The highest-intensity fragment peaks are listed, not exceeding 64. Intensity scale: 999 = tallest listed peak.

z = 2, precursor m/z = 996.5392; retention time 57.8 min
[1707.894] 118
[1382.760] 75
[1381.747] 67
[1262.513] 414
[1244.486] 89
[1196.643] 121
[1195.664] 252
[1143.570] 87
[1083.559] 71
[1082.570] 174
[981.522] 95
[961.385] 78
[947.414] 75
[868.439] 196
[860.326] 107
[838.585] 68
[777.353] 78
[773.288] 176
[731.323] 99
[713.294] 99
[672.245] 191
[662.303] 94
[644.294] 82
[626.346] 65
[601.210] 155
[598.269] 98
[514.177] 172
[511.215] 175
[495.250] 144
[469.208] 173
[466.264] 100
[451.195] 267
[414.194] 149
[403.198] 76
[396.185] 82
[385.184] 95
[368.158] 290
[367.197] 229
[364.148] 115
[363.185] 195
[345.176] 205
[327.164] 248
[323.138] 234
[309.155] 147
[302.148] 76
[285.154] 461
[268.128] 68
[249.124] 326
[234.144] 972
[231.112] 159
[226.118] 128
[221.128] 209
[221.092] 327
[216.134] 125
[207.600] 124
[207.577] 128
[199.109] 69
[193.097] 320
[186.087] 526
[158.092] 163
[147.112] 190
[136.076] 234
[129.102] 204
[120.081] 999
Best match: NAVPTQSVLTITSN(deam)VVYGK (0.90)
Modified residues: deamidation on N14
Elemental formula: C88H146N22O30
Error: +3.2 ppm
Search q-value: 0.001
Fragment ions:
[1707.894] 118 (n/a)
[1382.760] 75 (y13 13C)
[1381.747] 67 (y13)
[1262.513] 414 (n/a)
[1244.486] 89 (n/a)
[1196.643] 121 (n/a)
[1195.664] 252 (n/a)
[1143.570] 87 (n/a)
[1083.559] 71 (n/a)
[1082.570] 174 (y10)
[981.522] 95 (y9)
[961.385] 78 (n/a)
[947.414] 75 (n/a)
[868.439] 196 (y8)
[860.326] 107 (n/a)
[838.585] 68 (n/a)
[777.353] 78 (n/a)
[773.288] 176 (n/a)
[731.323] 99 (n/a)
[713.294] 99 (n/a)
[672.245] 191 (n/a)
[662.303] 94 (n/a)
[644.294] 82 (n/a)
[626.346] 65 (PTQSVL internal)
[601.210] 155 (n/a)
[598.269] 98 (n/a)
[514.177] 172 (n/a)
[511.215] 175 (n/a)
[495.250] 144 (n/a)
[469.208] 173 (n/a)
[466.264] 100 (y4)
[451.195] 267 (n/a)
[414.194] 149 (PTQS internal)
[403.198] 76 (n/a)
[396.185] 82 (n/a)
[385.184] 95 (n/a)
[368.158] 290 (n/a)
[367.197] 229 (y3)
[364.148] 115 (n/a)
[363.185] 195 (n/a)
[345.176] 205 (n/a)
[327.164] 248 (PTQ internal)
[323.138] 234 (n/a)
[309.155] 147 (PTQ-H2O internal)
[302.148] 76 (n/a)
[285.154] 461 (b3)
[268.128] 68 (b3-NH3)
[249.124] 326 (n/a)
[234.144] 972 (n/a)
[231.112] 159 (n/a)
[226.118] 128 (n/a)
[221.128] 209 (n/a)
[221.092] 327 (n/a)
[216.134] 125 (n/a)
[207.600] 124 (n/a)
[207.577] 128 (n/a)
[199.109] 69 (n/a)
[193.097] 320 (n/a)
[186.087] 526 (b2)
[158.092] 163 (a2)
[147.112] 190 (y1)
[136.076] 234 (imm Y)
[129.102] 204 (y1-H2O)
[120.081] 999 (n/a)

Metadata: Digestion protease: trypsin. Instrument used: Q Exactive. Fragmentation used: HCD.